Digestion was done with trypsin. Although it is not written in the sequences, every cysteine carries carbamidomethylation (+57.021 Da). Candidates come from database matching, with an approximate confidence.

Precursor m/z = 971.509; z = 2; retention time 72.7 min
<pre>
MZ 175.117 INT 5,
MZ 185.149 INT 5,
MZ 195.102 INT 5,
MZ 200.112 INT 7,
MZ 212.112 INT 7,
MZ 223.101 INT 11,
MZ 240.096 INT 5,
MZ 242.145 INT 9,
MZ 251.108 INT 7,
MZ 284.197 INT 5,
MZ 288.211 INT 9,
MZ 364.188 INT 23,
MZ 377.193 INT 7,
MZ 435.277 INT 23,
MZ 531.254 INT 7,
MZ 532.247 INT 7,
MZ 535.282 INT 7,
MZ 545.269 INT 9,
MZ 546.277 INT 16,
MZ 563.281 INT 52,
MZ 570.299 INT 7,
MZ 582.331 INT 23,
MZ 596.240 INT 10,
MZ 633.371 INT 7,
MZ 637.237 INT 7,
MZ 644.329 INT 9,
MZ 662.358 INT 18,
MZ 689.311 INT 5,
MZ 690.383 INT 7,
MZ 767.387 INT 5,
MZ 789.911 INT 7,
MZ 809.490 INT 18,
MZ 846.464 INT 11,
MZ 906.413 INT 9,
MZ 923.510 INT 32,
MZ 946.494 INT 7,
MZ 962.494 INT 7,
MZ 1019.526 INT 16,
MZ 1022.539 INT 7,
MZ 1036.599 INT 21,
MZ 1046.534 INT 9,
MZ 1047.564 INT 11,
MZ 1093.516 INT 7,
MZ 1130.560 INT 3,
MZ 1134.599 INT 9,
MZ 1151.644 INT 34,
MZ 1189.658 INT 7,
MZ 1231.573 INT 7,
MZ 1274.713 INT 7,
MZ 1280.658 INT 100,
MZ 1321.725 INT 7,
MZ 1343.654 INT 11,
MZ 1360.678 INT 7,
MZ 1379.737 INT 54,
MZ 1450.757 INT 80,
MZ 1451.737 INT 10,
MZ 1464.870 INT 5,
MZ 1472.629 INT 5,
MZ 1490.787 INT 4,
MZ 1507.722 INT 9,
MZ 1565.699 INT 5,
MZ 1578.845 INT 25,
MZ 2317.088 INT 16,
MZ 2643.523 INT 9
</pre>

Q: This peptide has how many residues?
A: Residues: 16.

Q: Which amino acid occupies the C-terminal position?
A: Arginine (R).

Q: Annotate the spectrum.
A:
  175.117 y1 +R
  288.211 y2 +L
  435.277 y3 +F
  582.331 y4 +F
  809.490 y6 +NL
  923.510 y7 +N
  1036.599 y8 +L
  1151.644 y9 +D
  1280.658 y10 +E
  1379.737 y11 +V
  690.383 y11²⁺
  1450.757 y12 +A
  1578.845 y13 +Q
  789.911 y13²⁺
  846.464 y14²⁺ +I
  251.108 b2 +SY
  364.188 b3 +I
  563.281 b5 +QA
  662.358 b6 +V
  906.413 b8 +ED
  1019.526 b9 +L
  1360.678 b12 +NNL
  1507.722 b13 +F
  1134.599 y9-NH3
  545.269 b5-H2O
  546.277 b5-NH3
  644.329 b6-H2O
  1343.654 b12-NH3
  223.101 a2
  535.282 a5
  962.494 precursor-H2O²⁺
  1451.737 y12 13C

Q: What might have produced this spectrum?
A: SYIQAVEDLNNLFFLR (confident)

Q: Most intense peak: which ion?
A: The peak at m/z 1280.658 is the ion y10, which here means the last 10 residues (EDLNNLFFLR), charge 1+.

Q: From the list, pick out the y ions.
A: y1, y2, y3, y4, y6, y7, y8, y9, y10, y11, y12, y13 and y14.

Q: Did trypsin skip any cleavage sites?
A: Count: 0.

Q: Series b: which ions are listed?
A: b2, b3, b5, b6, b8, b9, b12 and b13.